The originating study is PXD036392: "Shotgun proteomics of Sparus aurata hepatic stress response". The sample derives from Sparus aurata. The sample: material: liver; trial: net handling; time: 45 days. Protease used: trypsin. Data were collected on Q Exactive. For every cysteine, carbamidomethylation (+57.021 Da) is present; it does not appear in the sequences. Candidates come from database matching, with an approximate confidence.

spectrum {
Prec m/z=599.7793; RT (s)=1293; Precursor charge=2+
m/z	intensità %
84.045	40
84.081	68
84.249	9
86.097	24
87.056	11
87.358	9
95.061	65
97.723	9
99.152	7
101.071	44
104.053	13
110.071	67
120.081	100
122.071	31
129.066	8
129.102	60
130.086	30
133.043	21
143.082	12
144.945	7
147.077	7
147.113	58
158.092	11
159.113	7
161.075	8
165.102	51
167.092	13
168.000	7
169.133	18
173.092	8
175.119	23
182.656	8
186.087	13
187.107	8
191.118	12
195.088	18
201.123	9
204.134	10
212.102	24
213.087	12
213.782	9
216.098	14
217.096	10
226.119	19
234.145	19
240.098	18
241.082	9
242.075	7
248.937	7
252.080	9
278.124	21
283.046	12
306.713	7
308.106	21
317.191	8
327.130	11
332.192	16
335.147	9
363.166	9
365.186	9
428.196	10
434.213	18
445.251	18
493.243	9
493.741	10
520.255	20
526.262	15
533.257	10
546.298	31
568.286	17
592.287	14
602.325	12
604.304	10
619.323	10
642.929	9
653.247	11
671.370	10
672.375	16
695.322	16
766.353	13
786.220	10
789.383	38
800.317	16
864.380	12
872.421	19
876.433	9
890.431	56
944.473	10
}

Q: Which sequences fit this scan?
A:
#1 DPNHEIQMSK [secure]

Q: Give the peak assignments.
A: {"y(1)": 147.113, "y(2)": 234.145, "y(3)": 365.186, "y(4)": 493.243, "y(7)": 872.421, "y(8)++": 493.741, "b(2)": 213.087, "b(3)": 327.130, "y(1)-H2O": 129.102, "y(1)-NH3": 130.086, "y(9)-H2O++": 533.257, "Imm-E-H2O": 84.045, "Imm-K-NH3": 84.081, "Imm-L/I": 86.097, "Imm-N": 87.056, "Imm-Q": 101.071, "Imm-M": 104.053, "Imm-H": 110.071}

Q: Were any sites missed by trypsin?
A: Missed sites: 0.